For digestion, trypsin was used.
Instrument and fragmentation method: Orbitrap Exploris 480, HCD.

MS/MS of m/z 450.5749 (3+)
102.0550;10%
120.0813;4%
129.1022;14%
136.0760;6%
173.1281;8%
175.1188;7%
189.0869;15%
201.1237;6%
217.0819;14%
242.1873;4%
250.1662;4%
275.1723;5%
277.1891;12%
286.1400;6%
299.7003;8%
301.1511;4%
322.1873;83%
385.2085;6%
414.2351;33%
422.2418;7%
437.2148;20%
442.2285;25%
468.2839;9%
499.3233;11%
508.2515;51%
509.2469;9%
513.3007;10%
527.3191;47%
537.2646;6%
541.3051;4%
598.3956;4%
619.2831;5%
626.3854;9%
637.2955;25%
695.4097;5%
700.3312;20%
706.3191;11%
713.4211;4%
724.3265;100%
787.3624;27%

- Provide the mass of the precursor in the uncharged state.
  The m/z less the proton mass (1.00728), all multiplied by 3, is 1348.703 Da.

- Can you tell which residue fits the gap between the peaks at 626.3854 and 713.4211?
  The spacing comes out at 87.0357. That corresponds to serine (S), residue mass 87.0320.

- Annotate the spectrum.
    175.1188 y1 +R
  322.1873 y2 +F
  437.2148 y3 +D
  508.2515 y4 +A
  637.2955 y5 +E
  724.3265 y6 +S
  242.1873 b2 +IK
  414.2351 b4 +GD
  527.3191 b5 +I
  626.3854 b6 +V
  713.4211 b7 +S
  619.2831 y5-H2O
  706.3191 y6-H2O
  695.4097 b7-H2O
  499.3233 a5
  598.3956 a6
  189.0869 SE-CO internal
  217.0819 SE internal
  286.1400 GDI internal
  301.1511 KGD internal
  385.2085 GDIV internal
  102.0550 imm(E)
  120.0813 imm(F)

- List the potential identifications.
  IKGDIVSEADFR
How sure: 99%
Looks chimeric with: LSYDFAGK (2+, m/z 450.73): b2 201.1237, y3 275.1723, y4 422.2418, y5 537.2646, y6 700.3312, y7 787.3624